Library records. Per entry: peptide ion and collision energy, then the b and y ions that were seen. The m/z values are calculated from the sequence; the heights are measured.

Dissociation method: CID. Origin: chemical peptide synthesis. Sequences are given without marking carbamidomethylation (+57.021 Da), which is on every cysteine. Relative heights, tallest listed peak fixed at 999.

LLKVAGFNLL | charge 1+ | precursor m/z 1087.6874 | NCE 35
355.2704 20 b3
454.3388 120 b4
506.2973 10 y4
525.3759 190 b5
582.3973 110 b6
634.3559 110 y6
729.4658 440 b7
733.4243 90 y7
843.5087 340 b8
861.5193 310 y8
956.5928 999 b9
974.6033 70 y9

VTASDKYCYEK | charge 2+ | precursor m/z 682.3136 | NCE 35
201.1234 30 b2
276.1554 40 y2
359.1925 20 b4
439.2187 90 y3
445.7075 50 y6++
474.2195 90 b5
503.2209 40 y7++
546.7369 230 y8++
582.2555 989 y9++
599.2494 170 y4
602.3144 50 b6
632.7794 999 y10++
762.3127 400 y5
765.3777 70 b7
890.4077 350 y6
925.4084 80 b8
1005.4346 210 y7
1088.4717 80 b9
1092.4667 290 y8
1163.5038 360 y9
1217.5143 180 b10
1264.5514 30 y10

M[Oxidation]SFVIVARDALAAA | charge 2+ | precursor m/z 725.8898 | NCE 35
232.1292 10 y3
382.1431 20 b3
481.2115 30 b4
594.2956 30 b5
608.8561 10 y12++
610.3288 290 b11++
645.8474 999 b12++
681.3659 979 b13++
687.3784 30 y7
693.3640 30 b6
758.4155 50 y8
764.4011 20 b7
857.4839 60 y9
920.5023 20 b8
970.5680 60 y10
1035.5292 20 b9
1069.6365 30 y11
1219.6504 130 b11
1290.6875 30 b12

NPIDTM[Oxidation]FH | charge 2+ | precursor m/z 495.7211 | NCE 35
156.0768 44 y1
212.1030 118 b2
303.1452 118 y2
325.1870 294 b3
390.1733 162 y6++
438.6996 999 y7++
440.2140 441 b4
450.1806 103 y3
551.2283 235 y4
666.2552 749 y5
688.2971 29 b6
779.3392 279 y6
835.3655 29 b7

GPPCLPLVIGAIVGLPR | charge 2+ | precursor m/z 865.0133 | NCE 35
272.1717 33 y2
412.1649 50 b4
442.2773 50 y4
497.8240 50 y10++
525.2490 300 b5
541.3456 67 y5
602.8925 233 y12++
622.3018 50 b6
654.4297 67 y6
659.4344 33 y13++
725.4669 83 y7
735.3858 117 b7
782.4883 250 y8
787.9762 67 y15++
834.4542 267 b8
836.5026 733 y16++
895.5724 216 y9
947.5383 150 b9
994.6407 83 y10
1004.5598 33 b10
1075.5969 50 b11
1107.7249 67 y11
1188.6809 67 b12
1204.7776 999 y12
1287.7494 83 b13
1317.8617 50 y13
1344.7708 50 b14
1457.8549 33 b15
1477.8923 17 y14
1574.9451 67 y15

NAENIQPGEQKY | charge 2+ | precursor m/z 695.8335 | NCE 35
310.1761 30 y2
315.1299 30 b3
429.1729 50 b4
438.2347 50 y3
542.2569 260 b5
567.2773 10 y4
603.2935 60 y10++
624.2988 20 y5
638.8120 20 y11++
670.3155 300 b6
721.3515 999 y6
849.4101 160 y7
953.4323 50 b9
962.4942 50 y8
1076.5371 80 y9
1081.4908 30 b10
1205.5797 40 y10

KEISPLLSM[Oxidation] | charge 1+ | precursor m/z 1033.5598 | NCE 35
366.1693 40 y3
371.2289 30 b3
458.2609 60 b4
479.2534 20 y4
555.3137 70 b5
576.3062 569 y5
663.3382 180 y6
668.3978 230 b6
776.4222 50 y7
781.4818 929 b7
868.5139 999 b8
905.4648 120 y8

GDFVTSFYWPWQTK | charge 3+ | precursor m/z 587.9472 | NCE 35
173.0557 32 b2
248.1605 11 y2
320.1241 140 b3
330.1792 140 y5++
376.2191 21 y3
419.1925 172 b4
423.2189 107 y6++
504.7505 54 y7++
520.2402 183 b5
562.2984 54 y4
578.2847 430 y8++
607.2722 32 b6
621.8007 107 y9++
659.3511 376 y5
672.3246 999 y10++
721.8588 333 y11++
754.3406 32 b7
795.3930 677 y12++
845.4304 75 y6
917.4039 75 b8
1008.4938 21 y7
1103.4833 54 b9

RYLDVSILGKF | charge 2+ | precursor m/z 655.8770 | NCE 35
294.1812 80 y2
351.2027 150 y3
433.2558 20 b3
464.2867 120 y4
548.2827 410 b4
573.3375 50 b10++
577.3708 30 y5
647.3511 360 b5
664.4028 30 y6
734.3832 110 b6
763.4713 240 y7
847.4672 539 b7
878.4982 20 y8
960.5513 999 b8
1017.5728 619 b9
1145.6677 50 b10
1154.6456 20 y10

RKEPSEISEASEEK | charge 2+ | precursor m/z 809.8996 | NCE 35
276.1554 275 y2
285.2033 250 b2
405.1980 50 y3
414.2459 425 b3
492.2300 350 y4
511.2987 50 b4
528.7697 100 b9++
563.2672 549 y5
564.2882 300 b10++
598.3307 100 b5
607.8042 125 b11++
667.8015 50 y12++
672.3255 275 b12++
692.3098 250 y6
727.3734 699 b6
731.8490 50 y13++
736.8468 999 b13++
779.3417 624 y7
840.4574 575 b7
892.4258 325 y8
927.4894 200 b8
1021.4684 50 y9
1056.5320 774 b9
1108.5005 50 y10
1127.5691 799 b10
1205.5532 974 y11
1214.6012 225 b11
1334.5958 75 y12
1343.6438 824 b12
1462.6908 100 y13
1472.6864 325 b13

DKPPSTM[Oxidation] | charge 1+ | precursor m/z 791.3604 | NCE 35
451.1857 30 y4
548.2385 999 y5
626.3144 50 b6
676.3334 50 y6

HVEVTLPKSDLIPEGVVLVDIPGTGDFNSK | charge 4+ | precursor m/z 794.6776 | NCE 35
348.1878 10 y3
452.7662 50 b8++
461.7169 170 y9++
465.2456 20 b4
495.2562 20 y4
518.2589 40 y10++
539.2945 30 b15+++
566.2933 10 b5
572.3173 90 b16+++
605.3401 370 b17+++
610.2831 40 y5
625.3066 20 y12++
643.0348 400 b18+++
667.3046 330 y6
676.0576 529 b19+++
679.3774 110 b6
681.8486 30 y13++
714.4000 100 b20+++
715.4061 50 b13++
731.3828 40 y14++
752.0946 340 b21+++
768.3522 60 y7
776.4301 60 b7
779.9274 50 b14++
780.9171 50 y15++
784.4456 10 b22+++
808.4381 60 b15++
809.4278 160 y16++
825.3737 60 y8
837.1353 40 b24+++
857.9724 250 b16++
870.8057 10 y25+++
894.4847 30 b26+++
904.5251 80 b8
907.5065 320 b17++
922.4265 999 y9
943.5075 20 b27+++
964.0486 220 b18++
979.0175 20 y19++
981.5219 20 b28+++
991.5571 10 b9
1010.5325 20 b29+++
1013.5828 80 b19++
1035.5105 70 y10
1071.0963 839 b20++
1093.0730 10 y21++
1127.6383 290 b21++
1150.5375 100 y11
1249.6060 30 y12
1332.7522 30 b12

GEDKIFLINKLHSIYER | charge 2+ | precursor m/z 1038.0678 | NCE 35
430.1932 40 b4
467.2249 90 y3
515.7820 30 b9++
543.2773 240 b5
580.3090 70 y4
667.3409 320 y5
690.3457 170 b6
693.3986 20 y11++
766.9328 80 y12++
803.4298 250 b7
804.3999 669 y6
804.9590 150 b14++
823.4749 130 y13++
887.5223 719 y14++
916.5139 360 b8
917.4839 659 y7
945.0358 360 y15++
951.0120 30 b16++
1009.5571 20 y16++
1045.5789 200 y8
1158.6517 140 b10
1159.6218 999 y9
1271.7358 210 b11
1272.7059 749 y10
1385.7899 450 y11
1408.7947 220 b12
1495.8268 40 b13
1532.8584 719 y12
1608.9108 100 b14
1645.9424 120 y13
1771.9741 20 b15
1901.0167 100 b16